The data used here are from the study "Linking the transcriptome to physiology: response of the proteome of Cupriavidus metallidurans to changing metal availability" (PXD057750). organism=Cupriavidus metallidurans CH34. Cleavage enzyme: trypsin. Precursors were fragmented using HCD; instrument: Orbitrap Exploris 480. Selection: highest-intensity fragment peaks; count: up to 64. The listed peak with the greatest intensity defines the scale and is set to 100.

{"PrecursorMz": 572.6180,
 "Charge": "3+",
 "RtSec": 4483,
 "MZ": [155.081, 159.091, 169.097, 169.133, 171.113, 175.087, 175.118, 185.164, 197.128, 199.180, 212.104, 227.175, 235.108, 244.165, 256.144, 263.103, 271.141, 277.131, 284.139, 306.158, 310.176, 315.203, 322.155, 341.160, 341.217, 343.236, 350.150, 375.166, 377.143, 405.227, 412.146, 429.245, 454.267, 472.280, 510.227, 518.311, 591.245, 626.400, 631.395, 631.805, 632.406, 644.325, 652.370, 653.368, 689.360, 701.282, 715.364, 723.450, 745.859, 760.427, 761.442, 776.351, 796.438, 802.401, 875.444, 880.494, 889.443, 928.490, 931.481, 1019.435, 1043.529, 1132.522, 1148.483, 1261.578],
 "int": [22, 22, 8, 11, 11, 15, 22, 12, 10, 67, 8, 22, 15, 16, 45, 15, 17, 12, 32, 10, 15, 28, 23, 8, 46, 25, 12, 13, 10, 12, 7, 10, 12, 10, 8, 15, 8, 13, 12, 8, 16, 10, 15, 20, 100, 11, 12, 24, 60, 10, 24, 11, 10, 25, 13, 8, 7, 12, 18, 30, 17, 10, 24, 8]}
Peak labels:
175.118  y1 +R
626.400  y6
723.450  y7 +P
701.282  b6
Peptide candidates:
#1 EHVDGYYEPGPLALR (confidence 90%)
Elemental formula: C78H114N20O24; Cleavages seen: 4 of 14; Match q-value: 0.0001; From protein: Regulatory protein, IclR family (Rmet_0337, Q1LRK3); Position in protein: 68-82; Residues the ladder does not order: E1-Y6, Y7-E8, G10-L14